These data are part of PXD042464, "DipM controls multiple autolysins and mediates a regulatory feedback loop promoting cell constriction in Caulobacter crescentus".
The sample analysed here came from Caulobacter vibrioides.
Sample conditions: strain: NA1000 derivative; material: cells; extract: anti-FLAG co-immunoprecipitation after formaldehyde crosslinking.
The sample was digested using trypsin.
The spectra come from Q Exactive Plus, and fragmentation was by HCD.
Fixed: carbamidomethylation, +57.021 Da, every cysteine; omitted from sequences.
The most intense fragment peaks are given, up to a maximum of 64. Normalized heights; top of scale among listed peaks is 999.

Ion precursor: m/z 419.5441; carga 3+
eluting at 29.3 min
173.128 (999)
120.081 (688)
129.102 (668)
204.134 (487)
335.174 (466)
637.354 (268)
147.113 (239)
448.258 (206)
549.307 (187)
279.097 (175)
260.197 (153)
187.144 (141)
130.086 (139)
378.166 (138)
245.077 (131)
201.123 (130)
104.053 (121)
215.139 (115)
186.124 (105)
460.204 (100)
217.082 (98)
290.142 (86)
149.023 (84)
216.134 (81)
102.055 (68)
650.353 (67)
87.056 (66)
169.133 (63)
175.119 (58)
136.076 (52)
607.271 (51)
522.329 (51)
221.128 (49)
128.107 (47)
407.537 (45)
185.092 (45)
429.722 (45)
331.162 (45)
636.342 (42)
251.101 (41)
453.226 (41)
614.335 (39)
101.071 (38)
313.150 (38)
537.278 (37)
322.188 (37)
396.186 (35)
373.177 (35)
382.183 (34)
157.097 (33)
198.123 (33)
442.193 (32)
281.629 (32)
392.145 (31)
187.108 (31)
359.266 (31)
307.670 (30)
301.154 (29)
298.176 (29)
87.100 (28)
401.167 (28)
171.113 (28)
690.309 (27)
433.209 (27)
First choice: SKDEFTTLMGK, 0.99
PTMs: none
Elemental formula: C54H89N13O19S
Error: -1.1 ppm
Matched intensity: 60%
Cleavages seen: 9 of 10
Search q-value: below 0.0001
Source protein: Zinc metalloprotease (CCNA_03619, A0A0H3CCN8)
Organism: Caulobacter vibrioides
Matched peaks:
F immonium 120.081
y1-H2O 129.102
y2 204.134
y3 335.174
y1 147.113
y4 448.258
y5 549.307
internal-TL-CO 187.144
y1-NH3 130.086
internal-EFT 378.166
internal-DE 245.077
M immonium 104.053
internal-TL 215.139
y2-H2O 186.124
b4 460.204
internal-DE-CO 217.082
b2 216.134
E immonium 102.055
y6 650.353
b5 607.271
b3 331.162
b3-H2O 313.150
b7-H2O++ 396.186
b2-H2O 198.123
b4-H2O 442.193
internal-DEF 392.145
y2-NH3 187.108
b6-H2O 690.309